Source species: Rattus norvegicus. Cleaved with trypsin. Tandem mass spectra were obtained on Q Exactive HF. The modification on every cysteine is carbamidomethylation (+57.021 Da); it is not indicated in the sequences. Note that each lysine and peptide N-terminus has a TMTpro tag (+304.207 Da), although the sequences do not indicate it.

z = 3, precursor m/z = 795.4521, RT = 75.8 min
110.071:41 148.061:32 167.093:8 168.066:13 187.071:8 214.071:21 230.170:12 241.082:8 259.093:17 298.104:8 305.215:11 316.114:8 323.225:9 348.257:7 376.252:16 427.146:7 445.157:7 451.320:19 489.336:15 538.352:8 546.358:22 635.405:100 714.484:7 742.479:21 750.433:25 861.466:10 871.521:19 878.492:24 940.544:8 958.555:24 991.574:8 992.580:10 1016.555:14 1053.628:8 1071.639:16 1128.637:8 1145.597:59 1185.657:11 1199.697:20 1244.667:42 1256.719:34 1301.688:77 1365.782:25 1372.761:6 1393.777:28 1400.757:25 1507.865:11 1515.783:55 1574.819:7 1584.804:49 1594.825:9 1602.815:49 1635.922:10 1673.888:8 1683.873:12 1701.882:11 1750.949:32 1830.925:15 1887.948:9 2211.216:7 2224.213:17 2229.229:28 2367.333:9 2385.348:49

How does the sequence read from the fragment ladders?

The precursor at m/z 795.4521 with charge 3+ has a neutral mass of 2383.334 Da.

With water plus a proton (19.018) as the starting point, the y ladder from the C-terminus reads:
y1 451.320: +432.302 = K(+304.21)
y2 538.352: +87.032 = S
y3 635.405: +97.053 = P
y4 750.433: +115.028 = D
y5 878.492: +128.059 = Q
y6 991.574: +113.082 = L/I
y7 1128.637: +137.063 = H
y8 1185.657: +57.020 = G
From: last y ion; to: whole peptide (MH+); difference: 1198.68 = residues left unassigned

The b ladder begins at 1.007 (a proton) and is read from the N-terminus:
b1 376.252: +375.245 = A with the terminal +304.21
b2 489.336: +113.084 = L/I
b3 546.358: +57.022 = G
b5 742.479: +196.121 = a mass that would fit P + V
b6 871.521: +129.042 = E
b7 958.555: +87.034 = S
b8 1071.639: +113.084 = L/I
b9 1199.697: +128.058 = Q
b10 1256.719: +57.022 = G
b11 1393.777: +137.058 = H

So far the sequence reads ALG{196.121}ESLQGHLQDPSK, with masses in place of the unread parts. L is written for L/I.

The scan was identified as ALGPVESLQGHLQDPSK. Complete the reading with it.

The gap of 196.121 is PV, calculated 196.121.
Peptide mass: 2383.336 Da (calculated).

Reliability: 0.99
Peak assignments:
110.071,imm(H)
305.215,cleaved tag
348.257,a1+
376.252,b1+
451.320,y1+
489.336,b2+
538.352,y2+
546.358,b3+
635.405,y3+
714.484,a5+
742.479,b5+
750.433,y4+
861.466,y5-NH3+
871.521,b6+
878.492,y5+
940.544,b7-H2O+
958.555,b7+
991.574,y6+
1053.628,b8-H2O+
1071.639,b8+
1128.637,y7+
1185.657,y8+
1199.697,b9+
1256.719,b10+
1365.782,a11+
1393.777,b11+